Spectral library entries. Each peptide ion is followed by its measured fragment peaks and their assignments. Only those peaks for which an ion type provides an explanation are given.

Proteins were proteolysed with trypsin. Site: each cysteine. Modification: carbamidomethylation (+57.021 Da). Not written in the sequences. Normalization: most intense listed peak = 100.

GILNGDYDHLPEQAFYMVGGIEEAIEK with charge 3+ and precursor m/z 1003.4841
110.071	11% <imm. H>
120.081	29% <imm. F>
129.102	6% <y1-18>
136.076	32% <imm. Y>
143.118	25% <a2>
147.112	11% <y1>
171.113	19% <b2>
227.101	7% <int(PE)>
228.135	8% <int(LN)>
258.144	11% <y2-18>
276.155	9% <y2>
283.144	13% <int(FY-28)>
311.136	9% <int(FY)>
355.163	15% <int(PEQ)>
389.236	7% <y3>
398.238	7% <b4>
426.200	7% <int(PEQA)>
460.275	15% <y4>
589.324	11% <y5>
718.359	25% <y6>
726.832	9% <b13^2+>
753.849	10% <b14-17^2+>
762.361	9% <b14^2+>
762.861	15% <b14^2+ iso1>
888.466	25% <y8>
945.489	100% <y9>
985.439	9% <b9>
1044.548	48% <y10>
1098.514	20% <b10>
1175.596	25% <y11>
1338.667	16% <y12>
1339.665	17% <y12 iso1>
Confidence: 0.99